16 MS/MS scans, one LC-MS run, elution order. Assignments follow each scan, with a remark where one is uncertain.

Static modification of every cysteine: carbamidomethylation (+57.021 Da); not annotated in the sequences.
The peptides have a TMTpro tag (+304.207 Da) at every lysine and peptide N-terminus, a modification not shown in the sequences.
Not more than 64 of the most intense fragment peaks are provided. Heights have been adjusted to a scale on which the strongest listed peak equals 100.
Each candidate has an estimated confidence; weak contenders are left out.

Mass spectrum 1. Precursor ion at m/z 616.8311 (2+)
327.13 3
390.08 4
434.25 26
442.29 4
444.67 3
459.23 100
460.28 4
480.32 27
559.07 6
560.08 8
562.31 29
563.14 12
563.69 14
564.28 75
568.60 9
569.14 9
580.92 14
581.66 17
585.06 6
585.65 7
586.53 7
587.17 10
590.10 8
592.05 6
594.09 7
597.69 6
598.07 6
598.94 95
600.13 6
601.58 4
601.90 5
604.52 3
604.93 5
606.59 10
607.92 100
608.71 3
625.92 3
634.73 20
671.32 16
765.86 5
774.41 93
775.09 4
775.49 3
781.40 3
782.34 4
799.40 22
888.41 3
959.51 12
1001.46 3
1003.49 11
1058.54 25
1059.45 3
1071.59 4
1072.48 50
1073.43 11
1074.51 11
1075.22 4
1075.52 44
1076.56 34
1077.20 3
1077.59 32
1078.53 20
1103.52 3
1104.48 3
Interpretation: EQPDNAVR
ID confidence: high
Calculated mass: 1231.6482 Da
Protein match: Uncharacterized protein (KY5_4970, A0A291QEJ6)
Stretches of unproven order: P3-D4
Explained peaks:
434.25: b1
442.29: y4-NH3
459.23: y4
460.28: y4 iso1
562.31: b2
563.14: b2 iso1
607.92: precursor-H2O++
671.32: y6
774.41: b4
781.40: y7-H2O
782.34: y7-NH3
799.40: y7
888.41: b5
959.51: b6
1058.54: b7
1059.45: b7 iso1

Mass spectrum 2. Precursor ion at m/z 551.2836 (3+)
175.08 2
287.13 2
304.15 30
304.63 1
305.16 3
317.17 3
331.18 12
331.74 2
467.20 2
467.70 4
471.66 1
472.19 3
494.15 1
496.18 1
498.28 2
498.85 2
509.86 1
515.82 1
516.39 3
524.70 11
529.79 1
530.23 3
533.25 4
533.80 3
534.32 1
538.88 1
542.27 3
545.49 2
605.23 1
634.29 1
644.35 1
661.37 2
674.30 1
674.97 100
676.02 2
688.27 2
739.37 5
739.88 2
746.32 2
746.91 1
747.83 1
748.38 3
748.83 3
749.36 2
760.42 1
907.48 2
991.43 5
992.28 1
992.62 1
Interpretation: RAEPPYSGADER
ID confidence: fairly high
Calculated mass: 1650.8286 Da
Protein match: Mini-circle protein (KY5_4672, A0A291QD27)
Stretches of unproven order: R1-E3, P4-D10
Explained peaks:
175.08: y1
304.15: y2
331.18: b3++
472.19: y4-H2O
530.23: y5-NH3
545.49: precursor-H2O+++
674.97: b10++
739.37: b11++
991.43: y9
992.28: y9 iso1

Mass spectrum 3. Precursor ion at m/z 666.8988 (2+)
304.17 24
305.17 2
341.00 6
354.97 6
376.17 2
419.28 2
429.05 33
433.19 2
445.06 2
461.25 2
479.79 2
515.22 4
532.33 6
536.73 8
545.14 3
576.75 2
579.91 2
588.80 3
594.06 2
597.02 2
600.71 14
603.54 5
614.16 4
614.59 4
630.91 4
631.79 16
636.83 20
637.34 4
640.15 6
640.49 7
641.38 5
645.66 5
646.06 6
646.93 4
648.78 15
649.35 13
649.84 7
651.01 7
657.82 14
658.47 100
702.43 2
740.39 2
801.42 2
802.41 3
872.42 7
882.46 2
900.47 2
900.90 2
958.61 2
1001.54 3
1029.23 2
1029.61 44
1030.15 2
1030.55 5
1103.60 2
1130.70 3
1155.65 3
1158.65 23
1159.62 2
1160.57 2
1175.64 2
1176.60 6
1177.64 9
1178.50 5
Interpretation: RAVAVVEER
ID confidence: high
Calculated mass: 1331.7846 Da
Protein match: Thiamine-binding protein domain-containing protein (KY5_5527, A0A291QGH3)
Stretches of unproven order: V3-V6
Explained peaks:
304.17: y2
433.19: y3
461.25: b1
603.54: a3
657.82: precursor-H2O++
801.42: y7
872.42: y8
1029.61: b7
1130.70: a8
1158.65: b8
1159.62: b8 iso1

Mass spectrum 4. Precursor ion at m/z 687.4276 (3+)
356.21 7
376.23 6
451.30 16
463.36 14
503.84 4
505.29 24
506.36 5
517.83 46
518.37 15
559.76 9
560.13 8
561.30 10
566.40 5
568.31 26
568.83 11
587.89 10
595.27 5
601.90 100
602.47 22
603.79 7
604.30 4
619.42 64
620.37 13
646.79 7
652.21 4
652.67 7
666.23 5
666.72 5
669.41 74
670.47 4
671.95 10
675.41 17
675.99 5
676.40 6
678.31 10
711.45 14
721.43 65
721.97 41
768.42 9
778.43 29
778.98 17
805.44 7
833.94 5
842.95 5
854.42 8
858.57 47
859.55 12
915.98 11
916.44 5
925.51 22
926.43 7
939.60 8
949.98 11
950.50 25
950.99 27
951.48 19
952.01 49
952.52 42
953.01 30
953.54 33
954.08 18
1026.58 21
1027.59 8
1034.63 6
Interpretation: AEPKPAPAAPAK
ID confidence: high
Calculated mass: 2059.2611 Da
Protein match: serine-type D-Ala-D-Ala carboxypeptidase (KY5_3489c, A0A291QAI1)
Stretches of unproven order: P3-K4, P7-A9, P10-A11
Explained peaks:
376.23: b1
451.30: y1
505.29: b2
506.36: b2 iso1
517.83: b4++
566.40: b5++
601.90: b6++
619.42: y3
620.37: y3 iso1
721.43: b9++
778.43: y10++
805.44: b11++
842.95: y11++
858.57: y6
859.55: y6 iso1
1026.58: y8
1027.59: y8 iso1
1034.63: b4

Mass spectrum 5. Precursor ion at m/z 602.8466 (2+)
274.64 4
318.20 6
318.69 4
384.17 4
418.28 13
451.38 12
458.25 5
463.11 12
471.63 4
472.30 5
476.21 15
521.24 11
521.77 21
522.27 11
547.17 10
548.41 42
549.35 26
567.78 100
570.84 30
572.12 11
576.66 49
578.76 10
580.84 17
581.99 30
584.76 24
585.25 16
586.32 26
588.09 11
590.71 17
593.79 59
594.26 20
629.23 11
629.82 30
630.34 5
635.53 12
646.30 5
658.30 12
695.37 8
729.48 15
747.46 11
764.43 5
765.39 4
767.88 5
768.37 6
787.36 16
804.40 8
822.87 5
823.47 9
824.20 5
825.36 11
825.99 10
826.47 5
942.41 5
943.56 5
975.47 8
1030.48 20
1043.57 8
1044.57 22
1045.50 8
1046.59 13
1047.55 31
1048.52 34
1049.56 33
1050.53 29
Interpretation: IEVTGPER
ID confidence: fairly high
Calculated mass: 1203.6784 Da
Protein match: Acetyltransferase (KY5_8048, A0A291QNE5)
Stretches of unproven order: P6-E7
Explained peaks:
384.17: y3-NH3
418.28: b1
458.25: y4
547.17: b2
593.79: precursor-H2O++
646.30: b3
658.30: y6
729.48: b4-H2O
747.46: b4
787.36: y7
804.40: b5
1030.48: b7

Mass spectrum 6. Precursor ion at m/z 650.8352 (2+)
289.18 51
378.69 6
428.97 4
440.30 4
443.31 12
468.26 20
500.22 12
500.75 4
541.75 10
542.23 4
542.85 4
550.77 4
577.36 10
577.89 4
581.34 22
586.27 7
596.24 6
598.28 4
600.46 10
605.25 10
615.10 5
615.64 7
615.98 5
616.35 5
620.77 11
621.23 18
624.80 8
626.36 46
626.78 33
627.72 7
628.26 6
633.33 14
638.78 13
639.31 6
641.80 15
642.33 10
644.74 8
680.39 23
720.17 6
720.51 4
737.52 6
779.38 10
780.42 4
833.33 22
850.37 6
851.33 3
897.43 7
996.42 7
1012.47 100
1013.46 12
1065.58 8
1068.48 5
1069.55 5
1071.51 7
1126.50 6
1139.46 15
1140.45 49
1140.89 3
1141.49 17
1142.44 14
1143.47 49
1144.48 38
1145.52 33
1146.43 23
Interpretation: YLVGCDGGR
ID confidence: high
Calculated mass: 1299.6566 Da
Protein match: Rifampin monooxygenase (KY5_0184, A0A291Q0U3)
Stretches of unproven order: none
Explained peaks:
289.18: y3
440.30: a1
468.26: b1
581.34: b2
621.23: y6
641.80: precursor-H2O++
680.39: b3
737.52: b4
833.33: y8
897.43: b5
1012.47: b6
1013.46: b6 iso1
1069.55: b7
1126.50: b8

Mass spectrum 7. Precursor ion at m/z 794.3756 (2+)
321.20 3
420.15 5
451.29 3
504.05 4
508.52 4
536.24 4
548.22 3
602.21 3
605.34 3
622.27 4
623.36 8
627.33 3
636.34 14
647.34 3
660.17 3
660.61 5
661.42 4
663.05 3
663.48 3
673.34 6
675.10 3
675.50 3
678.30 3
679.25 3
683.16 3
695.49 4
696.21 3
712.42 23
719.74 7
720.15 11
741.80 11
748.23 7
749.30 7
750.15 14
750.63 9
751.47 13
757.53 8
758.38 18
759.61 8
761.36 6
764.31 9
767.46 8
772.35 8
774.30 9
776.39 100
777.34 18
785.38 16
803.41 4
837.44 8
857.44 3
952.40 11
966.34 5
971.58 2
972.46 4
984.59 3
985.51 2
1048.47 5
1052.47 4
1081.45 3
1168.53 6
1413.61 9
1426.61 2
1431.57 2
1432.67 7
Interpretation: DTDDATEFVDR
ID confidence: high
Calculated mass: 1586.7385 Da
Protein match: Nitroreductase domain-containing protein (KY5_6488, A0A291QJ25)
Stretches of unproven order: T2-D3, A5-E7, F8-D10
Explained peaks:
420.15: b1
536.24: y4
636.34: b3
647.34: y5-H2O
749.30: y6-NH3
751.47: b4
785.38: precursor-H2O++
837.44: y7
952.40: y8
1052.47: b7
1168.53: y10
1413.61: b10

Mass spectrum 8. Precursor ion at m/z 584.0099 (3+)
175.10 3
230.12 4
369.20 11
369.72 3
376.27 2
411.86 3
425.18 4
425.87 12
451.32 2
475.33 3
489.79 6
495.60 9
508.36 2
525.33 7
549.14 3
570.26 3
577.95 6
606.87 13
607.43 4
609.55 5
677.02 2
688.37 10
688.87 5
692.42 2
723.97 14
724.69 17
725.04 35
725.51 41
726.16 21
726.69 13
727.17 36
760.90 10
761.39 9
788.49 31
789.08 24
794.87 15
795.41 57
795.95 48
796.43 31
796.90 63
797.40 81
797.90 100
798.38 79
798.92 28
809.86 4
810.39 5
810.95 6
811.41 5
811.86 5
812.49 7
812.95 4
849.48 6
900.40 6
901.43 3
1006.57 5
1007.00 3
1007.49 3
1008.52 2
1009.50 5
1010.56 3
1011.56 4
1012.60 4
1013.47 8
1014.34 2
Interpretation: KLGAAYYAER
ID confidence: fairly high
Calculated mass: 1749.0070 Da
Protein match: Uncharacterized protein (KY5_5377c, A0A291QG26)
Stretches of unproven order: G3-A5
Explained peaks:
175.10: y1
369.20: b1++
425.87: b2++
525.33: b5++
606.87: b6++
688.37: b7++
723.97: b8++
788.49: b9++
900.40: y8
901.43: y8 iso1
1013.47: y9
1014.34: y9 iso1

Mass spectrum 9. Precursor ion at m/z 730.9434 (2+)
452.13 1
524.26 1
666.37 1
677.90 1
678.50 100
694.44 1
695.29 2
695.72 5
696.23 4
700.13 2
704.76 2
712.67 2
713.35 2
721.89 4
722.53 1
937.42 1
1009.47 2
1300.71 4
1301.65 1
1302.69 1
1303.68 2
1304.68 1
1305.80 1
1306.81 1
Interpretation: M[Oxidation]AIFLNK
ID confidence: low
Explained peaks:
678.50: y3
721.89: precursor-H2O++

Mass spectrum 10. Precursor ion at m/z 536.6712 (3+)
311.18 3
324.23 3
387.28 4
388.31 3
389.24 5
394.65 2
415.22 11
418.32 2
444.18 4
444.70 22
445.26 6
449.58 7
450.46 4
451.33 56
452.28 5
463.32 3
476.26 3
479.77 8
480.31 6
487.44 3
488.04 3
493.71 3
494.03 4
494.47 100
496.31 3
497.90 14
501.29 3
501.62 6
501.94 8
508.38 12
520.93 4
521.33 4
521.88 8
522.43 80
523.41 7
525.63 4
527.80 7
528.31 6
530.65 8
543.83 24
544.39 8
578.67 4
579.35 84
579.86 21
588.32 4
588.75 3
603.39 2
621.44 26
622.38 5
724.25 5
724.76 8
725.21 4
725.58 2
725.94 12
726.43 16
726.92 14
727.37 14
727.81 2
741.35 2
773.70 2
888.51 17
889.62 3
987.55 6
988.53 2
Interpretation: IGGAGLDVVAK
ID confidence: high
Calculated mass: 1606.9903 Da
Protein match: Glutamate synthase [NADPH] large chain (KY5_2001c, A0A291Q5M9)
Stretches of unproven order: I1-L6
Explained peaks:
387.28: b6++
444.70: b7++
451.33: y1
452.28: y1 iso1
494.47: b8++
522.43: y2
523.41: y2 iso1
543.83: b9++
579.35: b10++
621.44: y3
622.38: y3 iso1
888.51: b7
889.62: b7 iso1
987.55: b8
988.53: b8 iso1

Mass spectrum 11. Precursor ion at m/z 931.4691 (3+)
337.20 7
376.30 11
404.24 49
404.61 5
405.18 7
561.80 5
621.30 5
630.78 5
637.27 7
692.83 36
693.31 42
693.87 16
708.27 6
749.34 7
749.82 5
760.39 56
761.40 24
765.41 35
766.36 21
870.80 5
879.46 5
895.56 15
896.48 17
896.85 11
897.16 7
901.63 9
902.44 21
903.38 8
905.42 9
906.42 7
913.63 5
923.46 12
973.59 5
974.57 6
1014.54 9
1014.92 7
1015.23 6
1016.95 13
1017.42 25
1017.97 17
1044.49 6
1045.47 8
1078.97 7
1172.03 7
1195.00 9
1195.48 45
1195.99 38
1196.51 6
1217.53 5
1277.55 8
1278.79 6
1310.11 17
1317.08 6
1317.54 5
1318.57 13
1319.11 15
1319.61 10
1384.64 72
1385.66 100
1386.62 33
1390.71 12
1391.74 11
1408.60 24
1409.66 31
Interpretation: VPSGDYPTSSLPQDAAHGAWLYR
ID confidence: high
Calculated mass: 2791.3890 Da
Protein match: Putative oxidoreductase (KY5_3993, A0A291QBC9)
Stretches of unproven order: P2-D5, P7-S10, P12-D14, L21-Y22
Explained peaks:
376.30: a1
404.24: b1
637.27: y4
693.31: y12++
708.27: y5
749.34: y13++
760.39: b5
761.40: b5 iso1
765.41: y6
766.36: y6 iso1
895.56: a6
901.63: b15-H2O++
902.44: y7
903.38: y7 iso1
905.42: b6-H2O
923.46: b6
973.59: y8
1014.54: b17++
1017.42: y18++
1044.49: y9
1078.97: b19++
1172.03: b20++
1195.48: y22++
1277.55: b10-H2O
1310.11: b22++
1384.64: y12
1390.71: b11-H2O
1391.74: b11-H2O iso1
1408.60: b11

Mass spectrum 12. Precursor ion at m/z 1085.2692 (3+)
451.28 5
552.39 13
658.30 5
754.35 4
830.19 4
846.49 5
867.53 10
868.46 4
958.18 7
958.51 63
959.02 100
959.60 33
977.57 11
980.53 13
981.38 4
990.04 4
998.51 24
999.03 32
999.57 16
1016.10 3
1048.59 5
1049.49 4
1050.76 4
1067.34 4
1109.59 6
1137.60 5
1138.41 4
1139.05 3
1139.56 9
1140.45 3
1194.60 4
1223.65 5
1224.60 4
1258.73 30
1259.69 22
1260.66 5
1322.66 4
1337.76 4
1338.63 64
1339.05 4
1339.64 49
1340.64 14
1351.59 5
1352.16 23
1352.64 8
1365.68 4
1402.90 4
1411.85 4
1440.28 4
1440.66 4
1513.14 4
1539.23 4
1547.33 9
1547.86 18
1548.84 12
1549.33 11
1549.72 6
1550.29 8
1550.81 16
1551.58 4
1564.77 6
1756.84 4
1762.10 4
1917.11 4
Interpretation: AGYSAIIENDPGAKPLAFYDTK
ID confidence: high
Calculated mass: 3252.7852 Da
Protein match: Lipoprotein (KY5_4690c, A0A291QDR2)
Stretches of unproven order: A1-A5, P11-G12, A13-K14, P15-L16, F18-D20
Explained peaks:
451.28: y1
552.39: y2
754.35: b5
867.53: b6
868.46: b6 iso1
959.02: y12++
977.57: y5
980.53: b7
981.38: b7 iso1
999.03: b14++
1016.10: y13++
1048.59: y6
1049.49: y6 iso1
1109.59: b8
1137.60: y15++
1139.56: b17++
1223.65: b9
1224.60: b9 iso1
1258.73: y8
1259.69: y8 iso1
1338.63: b10
1352.16: b20++
1762.10: y10

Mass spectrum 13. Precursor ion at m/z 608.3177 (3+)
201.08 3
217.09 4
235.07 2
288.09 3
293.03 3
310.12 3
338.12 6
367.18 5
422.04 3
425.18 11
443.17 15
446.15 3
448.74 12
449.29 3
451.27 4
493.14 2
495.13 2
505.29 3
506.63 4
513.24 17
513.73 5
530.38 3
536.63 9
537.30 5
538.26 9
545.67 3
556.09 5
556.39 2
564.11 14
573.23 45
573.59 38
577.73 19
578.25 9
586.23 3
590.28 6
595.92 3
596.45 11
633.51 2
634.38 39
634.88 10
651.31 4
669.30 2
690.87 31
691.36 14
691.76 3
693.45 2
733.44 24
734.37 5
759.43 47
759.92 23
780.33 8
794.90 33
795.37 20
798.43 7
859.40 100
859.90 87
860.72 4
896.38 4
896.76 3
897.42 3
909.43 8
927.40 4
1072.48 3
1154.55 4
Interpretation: TVEVYEEILHAES
ID confidence: high
Calculated mass: 1821.9321 Da
Protein match: D-inositol 3-phosphate glycosyltransferase (KY5_7367, A0A291QLR5)
Stretches of unproven order: T1-V2, E3-V4
Explained peaks:
217.09: y2-H2O
235.07: y2
288.09: y3-H2O
425.18: y4-H2O
443.17: y4
448.74: b5++
505.29: b2
513.24: b6++
538.26: y5-H2O
545.67: y9++
556.39: y5
577.73: b7++
634.38: b3 or b8++
669.30: y6
690.87: b9++
733.44: b4
734.37: b4 iso1
759.43: b10++
794.90: b11++
798.43: y7
859.40: b12++
896.38: b5
909.43: y8-H2O
927.40: y8
1154.55: b7

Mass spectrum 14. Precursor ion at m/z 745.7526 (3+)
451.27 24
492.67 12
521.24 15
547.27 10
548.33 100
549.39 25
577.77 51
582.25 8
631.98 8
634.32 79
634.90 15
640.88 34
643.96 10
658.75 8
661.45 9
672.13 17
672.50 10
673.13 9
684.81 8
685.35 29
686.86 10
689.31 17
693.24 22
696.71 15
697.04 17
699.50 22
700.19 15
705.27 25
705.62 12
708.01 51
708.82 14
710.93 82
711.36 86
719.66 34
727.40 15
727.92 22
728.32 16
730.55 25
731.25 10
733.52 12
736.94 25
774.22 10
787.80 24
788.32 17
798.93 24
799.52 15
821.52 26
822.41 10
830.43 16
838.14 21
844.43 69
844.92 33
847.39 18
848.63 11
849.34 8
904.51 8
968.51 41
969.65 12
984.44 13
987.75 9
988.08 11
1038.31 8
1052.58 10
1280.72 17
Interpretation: DAGDLAHGLLFCLPK
ID confidence: high
Calculated mass: 2234.2379 Da
Protein match: N-acetyltransferase domain-containing protein (KY5_0142, A0A291Q0F5)
Stretches of unproven order: D1-L5
Explained peaks:
451.27: y1
492.67: b7++
521.24: b8++
548.33: y2
549.39: y2 iso1
577.77: b9++
634.32: b10++
661.45: y3
708.01: b11++
730.55: y10++
787.80: b12++
821.52: y4
822.41: y4 iso1
844.43: y12++ or b13++
847.39: b6
968.51: y5
969.65: y5 iso1
984.44: b7

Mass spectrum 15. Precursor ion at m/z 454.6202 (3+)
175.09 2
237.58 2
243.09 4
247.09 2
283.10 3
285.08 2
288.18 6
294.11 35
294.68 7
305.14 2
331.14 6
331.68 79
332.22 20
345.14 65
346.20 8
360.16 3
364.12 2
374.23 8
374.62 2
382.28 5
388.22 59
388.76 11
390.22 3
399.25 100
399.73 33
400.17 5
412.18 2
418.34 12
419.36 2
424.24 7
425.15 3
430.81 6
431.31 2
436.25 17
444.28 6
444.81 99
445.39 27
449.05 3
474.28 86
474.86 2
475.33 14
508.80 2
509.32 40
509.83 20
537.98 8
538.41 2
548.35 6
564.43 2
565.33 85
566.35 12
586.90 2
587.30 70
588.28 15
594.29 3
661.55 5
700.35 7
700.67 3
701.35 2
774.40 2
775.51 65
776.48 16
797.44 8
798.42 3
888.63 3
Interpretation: FLPLIEGIR
ID confidence: high
Calculated mass: 1360.8403 Da
Protein match: Polyphosphate glucokinase (KY5_5180, A0A291QF66)
Stretches of unproven order: F1-L2
Explained peaks:
175.09: y1
288.18: y2
294.11: y5++
331.68: b3++
345.14: y3
388.22: b4++
390.22: y7-H2O++
399.25: y7++
424.24: a1
436.25: b5-H2O++ or b5-NH3++
444.81: b5++
474.28: y4
509.32: b6++
537.98: b7++
565.33: b2
566.35: b2 iso1
587.30: y5
588.28: y5 iso1
594.29: b8++
700.35: y6
775.51: b4
776.48: b4 iso1
797.44: y7
798.42: y7 iso1
888.63: b5

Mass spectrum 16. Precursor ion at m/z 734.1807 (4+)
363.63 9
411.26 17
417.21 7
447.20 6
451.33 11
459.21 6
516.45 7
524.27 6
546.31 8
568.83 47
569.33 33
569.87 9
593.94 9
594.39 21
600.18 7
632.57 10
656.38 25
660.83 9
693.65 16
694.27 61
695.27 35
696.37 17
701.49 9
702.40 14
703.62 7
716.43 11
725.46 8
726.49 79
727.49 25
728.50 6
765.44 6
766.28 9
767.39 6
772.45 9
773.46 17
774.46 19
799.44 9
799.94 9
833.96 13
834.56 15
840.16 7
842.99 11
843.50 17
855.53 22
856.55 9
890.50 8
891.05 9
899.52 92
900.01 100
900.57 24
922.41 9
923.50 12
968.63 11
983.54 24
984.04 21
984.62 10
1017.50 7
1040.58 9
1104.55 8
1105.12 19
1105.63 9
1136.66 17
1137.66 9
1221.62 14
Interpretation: TLDVLAQADRPLSLPALEPLVELR
ID confidence: high
Calculated mass: 2932.6922 Da
Protein match: DNA 3'-5' helicase (KY5_5947c, A0A291QHP7)
Stretches of unproven order: T1-R10, S13-L14, P15-A16, P19-L20, E22-R24
Explained peaks:
417.21: y3
516.45: y4
569.33: y10++
694.27: b10++
725.46: y13++
726.49: y6
727.49: y6 iso1
774.46: y14++
799.44: b12++
842.99: b13++ or y15-H2O++
855.53: y7
856.55: y7 iso1
900.01: b14++
968.63: y8
983.54: b16++
1040.58: b17++
1105.12: b18++
1136.66: y10
1137.66: y10 iso1

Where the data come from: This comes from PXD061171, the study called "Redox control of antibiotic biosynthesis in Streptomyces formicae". The sample was prepared from Streptomyces formicae. Sample conditions: material: whole-cell biomass; medium: SFM agar; time: 5 days growth. Enzyme used for proteolysis: trypsin. Instrument used: Orbitrap Eclipse. Fragmentation used: CID. Fragment masses are of low resolution, good to about 0.5 m/z.